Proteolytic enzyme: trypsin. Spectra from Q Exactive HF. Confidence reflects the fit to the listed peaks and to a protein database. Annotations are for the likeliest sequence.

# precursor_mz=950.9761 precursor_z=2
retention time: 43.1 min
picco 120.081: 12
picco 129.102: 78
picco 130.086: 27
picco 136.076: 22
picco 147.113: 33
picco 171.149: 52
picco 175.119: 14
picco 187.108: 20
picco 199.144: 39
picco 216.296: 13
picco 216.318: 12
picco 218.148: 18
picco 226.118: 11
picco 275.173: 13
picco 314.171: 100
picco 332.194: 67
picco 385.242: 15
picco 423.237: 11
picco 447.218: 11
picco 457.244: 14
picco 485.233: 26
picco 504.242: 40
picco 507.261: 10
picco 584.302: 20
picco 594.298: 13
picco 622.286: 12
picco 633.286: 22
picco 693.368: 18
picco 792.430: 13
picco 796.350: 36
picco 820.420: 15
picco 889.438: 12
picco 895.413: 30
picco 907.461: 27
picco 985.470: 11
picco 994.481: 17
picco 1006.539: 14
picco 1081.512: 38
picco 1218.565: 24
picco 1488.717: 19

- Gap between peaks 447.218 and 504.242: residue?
  The match is glycine (G): gap 57.024, residue mass 57.021.

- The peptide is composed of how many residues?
  The peptide is 20 residues long.

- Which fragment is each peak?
  147.113 y1; 218.148 y2; 275.173 y3; 332.194 y4; 447.218 y5; 504.242 y6; 633.286 y7; 796.350 y8; 895.413 y9; 994.481 y10; 1081.512 y11; 1218.565 y12; 1488.717 y16; 199.144 b2; 314.171 b3; 584.302 b7; 820.420 b9; 907.461 b10; 1006.539 b11; 129.102 y1-H2O; 130.086 y1-NH3; 889.438 b10-H2O; 171.149 a2; 792.430 a9; 187.108 internal SV; 423.237 internal VHSV; 136.076 imm Y

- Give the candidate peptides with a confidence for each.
  VVDVGGGVHSVVYEGDGGAK (0.99)

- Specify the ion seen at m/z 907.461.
  It is b10 at m/z 907.461: the first 10 residues (VVDVGGGVHS), charge 1+.

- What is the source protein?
  6-phosphogluconolactonase (NFIA_082000, A1DFU6, Neosartorya fischeri), residues 106 to 125.